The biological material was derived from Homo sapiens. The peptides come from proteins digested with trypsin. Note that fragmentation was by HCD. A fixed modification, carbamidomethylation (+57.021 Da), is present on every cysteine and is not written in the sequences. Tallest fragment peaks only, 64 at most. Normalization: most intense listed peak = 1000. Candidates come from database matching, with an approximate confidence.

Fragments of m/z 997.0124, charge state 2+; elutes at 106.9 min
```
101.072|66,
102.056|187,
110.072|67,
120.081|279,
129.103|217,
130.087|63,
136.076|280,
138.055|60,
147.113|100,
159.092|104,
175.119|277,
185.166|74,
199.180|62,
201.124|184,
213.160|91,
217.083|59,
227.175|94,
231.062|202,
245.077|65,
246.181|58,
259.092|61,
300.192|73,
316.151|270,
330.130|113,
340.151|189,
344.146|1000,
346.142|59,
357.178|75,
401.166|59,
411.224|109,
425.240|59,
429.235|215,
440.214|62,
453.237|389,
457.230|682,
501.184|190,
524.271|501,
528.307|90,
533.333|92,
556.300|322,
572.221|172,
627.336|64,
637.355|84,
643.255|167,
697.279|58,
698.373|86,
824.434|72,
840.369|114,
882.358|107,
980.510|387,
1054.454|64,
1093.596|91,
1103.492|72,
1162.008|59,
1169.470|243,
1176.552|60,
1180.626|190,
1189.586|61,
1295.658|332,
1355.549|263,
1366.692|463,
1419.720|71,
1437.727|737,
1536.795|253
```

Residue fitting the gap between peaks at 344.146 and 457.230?
Delta = 113.084; match: leucine or isoleucine (L/I) (residue mass 113.084).

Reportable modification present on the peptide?
Yes, it is modified: deamidation on N1.

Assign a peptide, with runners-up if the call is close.
N[+0.9840]DLLVAADSITNTMSSLVK (99%)

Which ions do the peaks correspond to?
y1-H2O (129.103); y1-NH3 (130.087); y1 (147.113); internal LV-CO (185.166); internal LL-CO (199.180); internal SI (201.124); internal LV (213.160); internal LL (227.175); b2 (231.062); y2 (246.181); internal SLV (300.192); a3 (316.151); b3 (344.146); internal VAAD (357.178); a4 (429.235); b4 (457.230); a5 (528.307); y5 (533.333); b5 (556.300); b6 (627.336); b7 (698.373); y9 (980.510); y10 (1093.596); y11 (1180.626); y12 (1295.658); y13 (1366.692); y14-H2O (1419.720); y14 (1437.727); y15 (1536.795)